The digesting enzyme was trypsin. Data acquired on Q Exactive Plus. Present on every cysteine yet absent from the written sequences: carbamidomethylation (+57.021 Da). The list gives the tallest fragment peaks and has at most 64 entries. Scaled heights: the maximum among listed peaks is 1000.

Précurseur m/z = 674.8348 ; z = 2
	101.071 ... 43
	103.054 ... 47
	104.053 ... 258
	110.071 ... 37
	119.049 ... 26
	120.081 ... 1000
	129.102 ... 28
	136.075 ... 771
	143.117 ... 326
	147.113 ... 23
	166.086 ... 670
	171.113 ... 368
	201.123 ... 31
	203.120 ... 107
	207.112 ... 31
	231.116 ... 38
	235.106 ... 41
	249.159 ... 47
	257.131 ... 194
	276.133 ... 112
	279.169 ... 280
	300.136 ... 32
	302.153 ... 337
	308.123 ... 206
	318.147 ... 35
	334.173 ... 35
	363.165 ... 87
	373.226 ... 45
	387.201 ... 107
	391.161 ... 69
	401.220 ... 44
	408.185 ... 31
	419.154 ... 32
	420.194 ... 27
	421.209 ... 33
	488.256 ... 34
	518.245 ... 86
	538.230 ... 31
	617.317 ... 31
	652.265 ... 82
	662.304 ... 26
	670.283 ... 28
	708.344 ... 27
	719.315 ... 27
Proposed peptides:
  AVMVSFQSGYLF - 99%
Formula: C64H93N13O17S
Theoretical neutral mass: 1347.6533 Da
Precursor error: +1.3 ppm
Share of listed intensity explained: 83%
Bond coverage: 6 of 11
Interpreted peaks:
	101.071 ... 43 = imm. Q
	103.054 ... 47 = ?
	104.053 ... 258 = imm. M
	110.071 ... 37 = ?
	119.049 ... 26 = ?
	120.081 ... 1000 = imm. F
	129.102 ... 28 = ?
	136.075 ... 771 = imm. Y
	143.117 ... 326 = a2
	147.113 ... 23 = ?
	166.086 ... 670 = y1
	171.113 ... 368 = b2
	201.123 ... 31 = ?
	203.120 ... 107 = VM-CO internal
	207.112 ... 31 = SF-CO internal
	231.116 ... 38 = VM internal
	235.106 ... 41 = SF internal
	249.159 ... 47 = ?
	257.131 ... 194 = ?
	276.133 ... 112 = FQ internal
	279.169 ... 280 = y2
	300.136 ... 32 = MVS-H2O internal
	302.153 ... 337 = b3
	308.123 ... 206 = SGY internal
	318.147 ... 35 = MVS internal
	334.173 ... 35 = VSF internal
	363.165 ... 87 = SFQ internal
	373.226 ... 45 = a4
	387.201 ... 107 = ?
	391.161 ... 69 = ?
	401.220 ... 44 = b4
	408.185 ... 31 = ?
	419.154 ... 32 = ?
	420.194 ... 27 = ?
	421.209 ... 33 = SGYL internal
	488.256 ... 34 = b5
	518.245 ... 86 = ?
	538.230 ... 31 = ?
	617.317 ... 31 = b6-H2O
	652.265 ... 82 = ?
	662.304 ... 26 = ?
	670.283 ... 28 = ?
	708.344 ... 27 = ?
	719.315 ... 27 = ?